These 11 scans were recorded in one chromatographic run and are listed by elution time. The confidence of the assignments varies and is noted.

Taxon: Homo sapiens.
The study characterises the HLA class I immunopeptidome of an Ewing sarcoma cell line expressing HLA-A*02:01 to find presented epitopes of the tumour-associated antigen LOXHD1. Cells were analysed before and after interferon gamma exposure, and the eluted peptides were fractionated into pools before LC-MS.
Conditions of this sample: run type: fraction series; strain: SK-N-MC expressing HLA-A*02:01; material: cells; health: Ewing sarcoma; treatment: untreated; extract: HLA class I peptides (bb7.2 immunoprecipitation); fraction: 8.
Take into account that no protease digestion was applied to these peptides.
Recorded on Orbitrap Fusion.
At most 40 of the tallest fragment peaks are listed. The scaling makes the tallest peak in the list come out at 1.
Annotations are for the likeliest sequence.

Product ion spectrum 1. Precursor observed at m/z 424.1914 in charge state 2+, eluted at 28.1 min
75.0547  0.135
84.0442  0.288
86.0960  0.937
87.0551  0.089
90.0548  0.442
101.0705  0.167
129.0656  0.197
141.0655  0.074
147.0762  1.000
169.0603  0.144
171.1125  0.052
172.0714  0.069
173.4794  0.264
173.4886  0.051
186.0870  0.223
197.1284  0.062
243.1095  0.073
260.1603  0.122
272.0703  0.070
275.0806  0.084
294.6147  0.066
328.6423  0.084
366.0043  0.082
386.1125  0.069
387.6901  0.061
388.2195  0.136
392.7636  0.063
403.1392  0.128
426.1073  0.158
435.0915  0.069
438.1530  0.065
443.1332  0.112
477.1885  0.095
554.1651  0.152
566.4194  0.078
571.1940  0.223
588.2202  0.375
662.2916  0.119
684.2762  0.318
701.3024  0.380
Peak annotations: y1 at 90.0548, y2 at 147.0762, y3 at 260.1603, y4 at 388.2195, y7 at 662.2916, b2 at 186.0870, b6 at 588.2202, b7 at 701.3024, y2-H2O at 129.0656, b2-NH3 at 169.0603, b3-NH3 at 272.0703, b5-NH3 at 443.1332, b6-NH3 at 571.1940, b7-NH3 at 684.2762, int(IG) at 171.1125, int(GN) at 172.0714, int(NQ) at 243.1095, int(CGN) at 275.0806, int(QCGN) at 403.1392, imm(Q-NH3) at 84.0442, imm(L/I) at 86.0960, imm(N) at 87.0551, imm(Q) at 101.0705
Match: GQCGNQIGA
Probability: 95%
PTMs: none | Bonds covered: 5 of 8 | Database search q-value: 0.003

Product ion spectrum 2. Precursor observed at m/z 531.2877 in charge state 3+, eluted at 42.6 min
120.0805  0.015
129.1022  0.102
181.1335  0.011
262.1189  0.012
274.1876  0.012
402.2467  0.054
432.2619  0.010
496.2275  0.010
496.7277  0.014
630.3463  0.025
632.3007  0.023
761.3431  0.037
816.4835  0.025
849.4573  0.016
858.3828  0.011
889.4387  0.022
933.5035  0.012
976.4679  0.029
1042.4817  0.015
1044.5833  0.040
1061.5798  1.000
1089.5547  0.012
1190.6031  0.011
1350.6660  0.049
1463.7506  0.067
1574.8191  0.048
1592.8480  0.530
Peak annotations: y3 at 402.2467, y5 at 632.3007, y6 at 761.3431, y7 at 889.4387, y8 at 976.4679, y9 at 1089.5547, y11 at 1350.6660, y12 at 1463.7506, b10 at 1190.6031, imm(F) at 120.0805
Match: KLFNLSKEDDVRQ
Probability: 90%
PTMs: none | Bonds covered: 8 of 12 | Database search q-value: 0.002

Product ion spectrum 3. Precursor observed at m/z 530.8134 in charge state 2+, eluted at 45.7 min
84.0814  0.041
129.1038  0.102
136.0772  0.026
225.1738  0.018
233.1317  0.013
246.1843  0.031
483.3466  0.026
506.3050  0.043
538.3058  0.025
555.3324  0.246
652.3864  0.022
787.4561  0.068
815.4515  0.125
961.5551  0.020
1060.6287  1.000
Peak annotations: y2 at 246.1843, y4 at 506.3050, b5 at 555.3324, b6 at 652.3864, b7 at 815.4515, b5-NH3 at 538.3058, a7 at 787.4561, prec at 1060.6287, imm(K-NH3) at 84.0814, imm(Y) at 136.0772
Match: RIIGDPYKV
Probability: 90%
PTMs: none | Bonds covered: 3 of 8 | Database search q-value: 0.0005

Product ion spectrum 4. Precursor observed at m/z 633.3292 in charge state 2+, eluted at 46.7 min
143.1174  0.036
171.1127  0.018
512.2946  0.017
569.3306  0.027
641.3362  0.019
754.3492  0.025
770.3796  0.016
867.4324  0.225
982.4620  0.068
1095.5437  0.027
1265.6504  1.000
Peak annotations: y4 at 512.2946, y5 at 641.3362, y6 at 770.3796, y7 at 867.4324, y8 at 982.4620, y9 at 1095.5437, b2 at 171.1127, a2 at 143.1174, prec at 1265.6504
Match: GIIDPEESHRL
Probability: 99%
PTMs: none | Bonds covered: 6 of 10 | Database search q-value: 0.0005

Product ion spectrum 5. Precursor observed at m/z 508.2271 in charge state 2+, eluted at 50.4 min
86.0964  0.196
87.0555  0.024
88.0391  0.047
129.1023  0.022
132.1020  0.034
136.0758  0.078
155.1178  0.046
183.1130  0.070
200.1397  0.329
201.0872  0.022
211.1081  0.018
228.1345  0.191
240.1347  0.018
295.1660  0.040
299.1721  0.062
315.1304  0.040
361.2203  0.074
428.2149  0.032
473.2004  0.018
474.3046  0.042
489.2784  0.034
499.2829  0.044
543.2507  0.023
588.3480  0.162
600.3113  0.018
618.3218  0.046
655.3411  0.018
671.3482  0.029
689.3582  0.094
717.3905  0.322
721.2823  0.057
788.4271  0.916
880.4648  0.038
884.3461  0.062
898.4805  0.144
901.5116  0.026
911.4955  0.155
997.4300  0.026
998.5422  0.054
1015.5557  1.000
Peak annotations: y1 at 132.1020, y2 at 295.1660, y4 at 543.2507, b3 at 315.1304, b5 at 473.2004, b7 at 721.2823, b8 at 884.3461, imm(L/I) at 86.0964, imm(D) at 88.0391, imm(Y) at 136.0758
Match: AQDGTTM[+15.9949]YI
Probability: 45%
Other candidates: AENDYGAYL, 10%; another sequence or form, 45%
Likely co-fragmented peptide: NLAENISRV, charge 2, m/z 508.28; its peaks: b2 at 228.1345, b3 at 299.1721, y3 at 361.2203, b4 at 428.2149, y4 at 474.3046, y5 at 588.3480, b6 at 655.3411, y6 at 717.3905, y7 at 788.4271, b8 at 898.4805, y8 at 901.5116

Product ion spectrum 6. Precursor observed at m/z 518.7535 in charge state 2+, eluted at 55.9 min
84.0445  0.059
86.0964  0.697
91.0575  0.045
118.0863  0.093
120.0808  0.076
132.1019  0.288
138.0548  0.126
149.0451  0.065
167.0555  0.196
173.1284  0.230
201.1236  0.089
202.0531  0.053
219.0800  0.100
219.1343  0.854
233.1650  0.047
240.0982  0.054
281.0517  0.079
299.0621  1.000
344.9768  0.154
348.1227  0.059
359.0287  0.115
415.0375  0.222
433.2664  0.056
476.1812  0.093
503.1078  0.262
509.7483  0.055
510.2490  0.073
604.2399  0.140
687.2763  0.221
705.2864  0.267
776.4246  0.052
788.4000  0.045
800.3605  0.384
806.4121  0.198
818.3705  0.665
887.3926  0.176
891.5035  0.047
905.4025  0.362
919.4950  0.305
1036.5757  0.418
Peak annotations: y1 at 132.1019, y2 at 219.1343, y4 at 433.2664, b2 at 219.0800, b3 at 348.1227, b4 at 476.1812, b5 at 604.2399, b6 at 705.2864, b7 at 818.3705, b8 at 905.4025, y2-H2O at 201.1236, b6-H2O at 687.2763, b7-H2O at 800.3605, b8-H2O at 887.3926, prec-H2O(2+) at 509.7483, imm(E-H2O) at 84.0445, imm(L/I) at 86.0964
Match: AM[+15.9949]EQQTISI
Probability: 98%
PTMs: oxidation on M2 | Bonds covered: 7 of 8 | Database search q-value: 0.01

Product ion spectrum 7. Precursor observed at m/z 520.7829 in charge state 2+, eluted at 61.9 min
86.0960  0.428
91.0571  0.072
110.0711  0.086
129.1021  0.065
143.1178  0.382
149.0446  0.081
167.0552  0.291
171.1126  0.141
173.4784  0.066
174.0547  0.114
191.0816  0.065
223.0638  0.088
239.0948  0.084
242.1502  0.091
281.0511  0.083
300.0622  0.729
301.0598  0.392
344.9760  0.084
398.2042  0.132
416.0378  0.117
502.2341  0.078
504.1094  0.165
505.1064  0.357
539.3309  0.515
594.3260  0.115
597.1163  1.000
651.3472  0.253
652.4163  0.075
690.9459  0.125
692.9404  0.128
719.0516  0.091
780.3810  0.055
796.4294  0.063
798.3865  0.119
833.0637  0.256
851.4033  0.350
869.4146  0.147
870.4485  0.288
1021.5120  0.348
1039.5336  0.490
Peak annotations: y5 at 539.3309, y6 at 652.4163, y8 at 870.4485, b2 at 171.1126, b5 at 502.2341, a2 at 143.1178, imm(L/I) at 86.0960
Match: AVCDIPPRGL
Probability: 90%
PTMs: none | Bonds covered: 3 of 9 | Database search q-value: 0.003

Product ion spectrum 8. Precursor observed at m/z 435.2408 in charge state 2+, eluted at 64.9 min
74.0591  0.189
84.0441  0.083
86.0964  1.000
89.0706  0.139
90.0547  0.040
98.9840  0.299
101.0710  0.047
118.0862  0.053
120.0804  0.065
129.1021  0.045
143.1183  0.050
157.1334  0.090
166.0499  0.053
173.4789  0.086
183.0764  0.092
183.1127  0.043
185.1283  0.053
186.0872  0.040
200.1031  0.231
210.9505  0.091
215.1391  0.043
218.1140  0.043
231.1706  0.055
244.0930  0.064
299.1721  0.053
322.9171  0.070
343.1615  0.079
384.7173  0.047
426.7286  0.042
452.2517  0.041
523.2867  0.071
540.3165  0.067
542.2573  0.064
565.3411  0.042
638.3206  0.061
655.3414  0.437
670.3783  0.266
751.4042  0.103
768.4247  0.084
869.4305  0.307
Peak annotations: y1 at 118.0862, y2 at 215.1391, b3 at 186.0872, b4 at 299.1721, b7 at 542.2573, b8 at 655.3414, prec-NH3(2+) at 426.7286, int(EGG) at 244.0930, imm(E-H2O) at 84.0441, imm(L/I) at 86.0964
Match: GGALEGGLPV
Probability: 80%
Other candidates: another sequence or form, 20%

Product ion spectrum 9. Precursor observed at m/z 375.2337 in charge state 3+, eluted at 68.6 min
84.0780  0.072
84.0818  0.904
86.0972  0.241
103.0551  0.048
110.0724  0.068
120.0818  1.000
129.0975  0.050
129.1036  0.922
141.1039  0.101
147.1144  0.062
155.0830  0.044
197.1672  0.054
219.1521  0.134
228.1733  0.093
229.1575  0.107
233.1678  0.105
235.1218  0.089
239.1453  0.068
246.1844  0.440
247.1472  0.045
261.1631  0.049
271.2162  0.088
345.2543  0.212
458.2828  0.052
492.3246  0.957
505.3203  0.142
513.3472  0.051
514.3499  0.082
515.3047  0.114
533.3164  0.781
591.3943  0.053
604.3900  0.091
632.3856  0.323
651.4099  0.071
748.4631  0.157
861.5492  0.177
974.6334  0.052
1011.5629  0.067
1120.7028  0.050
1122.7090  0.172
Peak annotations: y2 at 246.1844, y3 at 345.2543, y4 at 492.3246, y5 at 591.3943, b5 at 533.3164, b6 at 632.3856, y2-H2O at 228.1733, y2-NH3 at 229.1575, b4-H2O at 458.2828, b5-H2O at 515.3047, a5 at 505.3203, a6 at 604.3900, int(VF-CO) at 219.1521, int(IF-CO) at 233.1678, int(VF) at 247.1472, int(IF) at 261.1631, imm(K-NH3) at 84.0818, imm(L/I) at 86.0972, imm(F) at 120.0818
Match: KIFSGVFVKV
Probability: 90%
PTMs: none | Bonds covered: 4 of 9 | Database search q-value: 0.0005

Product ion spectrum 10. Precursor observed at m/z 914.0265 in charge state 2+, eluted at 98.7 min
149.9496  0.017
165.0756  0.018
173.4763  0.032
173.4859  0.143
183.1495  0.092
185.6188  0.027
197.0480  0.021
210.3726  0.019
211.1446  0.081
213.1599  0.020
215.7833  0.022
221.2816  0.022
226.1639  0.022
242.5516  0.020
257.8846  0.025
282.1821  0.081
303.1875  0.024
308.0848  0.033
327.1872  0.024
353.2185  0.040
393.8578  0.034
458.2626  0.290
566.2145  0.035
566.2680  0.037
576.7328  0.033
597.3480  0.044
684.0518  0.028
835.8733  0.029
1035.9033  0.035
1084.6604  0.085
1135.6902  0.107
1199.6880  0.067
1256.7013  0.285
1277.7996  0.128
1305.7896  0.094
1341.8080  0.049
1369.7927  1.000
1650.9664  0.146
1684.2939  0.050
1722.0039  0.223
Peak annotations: y5 at 458.2626, b2 at 213.1599, b10 at 1084.6604, b11 at 1199.6880, b12 at 1256.7013, b13 at 1369.7927, b16 at 1650.9664, b17 at 1722.0039, b11-CH4SO at 1135.6902, b13-CH4SO at 1305.7896, int(LP-CO) at 183.1495, int(LP) at 211.1446, int(PLA) at 282.1821, int(PLAA) at 353.2185
Match: VLLTM[+15.9949]IARVADGLPLAAS
Probability: 90%
PTMs: oxidation on M5 | Bonds covered: 7 of 17 | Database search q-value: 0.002

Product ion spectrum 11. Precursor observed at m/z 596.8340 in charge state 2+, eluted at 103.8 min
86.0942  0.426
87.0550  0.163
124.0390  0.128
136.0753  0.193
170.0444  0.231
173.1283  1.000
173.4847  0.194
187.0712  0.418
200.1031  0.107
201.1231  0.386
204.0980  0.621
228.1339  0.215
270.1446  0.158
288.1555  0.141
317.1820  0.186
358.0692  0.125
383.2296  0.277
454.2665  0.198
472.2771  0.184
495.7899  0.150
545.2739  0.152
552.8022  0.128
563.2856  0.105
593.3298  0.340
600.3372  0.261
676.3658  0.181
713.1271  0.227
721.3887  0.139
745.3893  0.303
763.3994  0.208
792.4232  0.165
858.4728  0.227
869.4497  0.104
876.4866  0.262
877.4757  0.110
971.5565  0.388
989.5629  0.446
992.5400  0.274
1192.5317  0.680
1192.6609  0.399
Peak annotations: y2 at 204.0980, y3 at 317.1820, y5 at 593.3298, y6 at 721.3887, y7 at 792.4232, y9 at 992.5400, b2 at 201.1231, b3 at 288.1555, b5 at 472.2771, b6 at 600.3372, b7 at 763.3994, b8 at 876.4866, b9 at 989.5629, y2-NH3 at 187.0712, b3-H2O at 270.1446, b4-H2O at 383.2296, b5-H2O at 454.2665, b7-H2O at 745.3893, b8-H2O at 858.4728, b9-H2O at 971.5565, a2 at 173.1283, prec at 1192.6609, int(AQ) at 200.1031, int(IN) at 228.1339, imm(N) at 87.0550, imm(Y) at 136.0753
Match: SISLAQYLINA
Probability: 99%
PTMs: none | Bonds covered: 8 of 10 | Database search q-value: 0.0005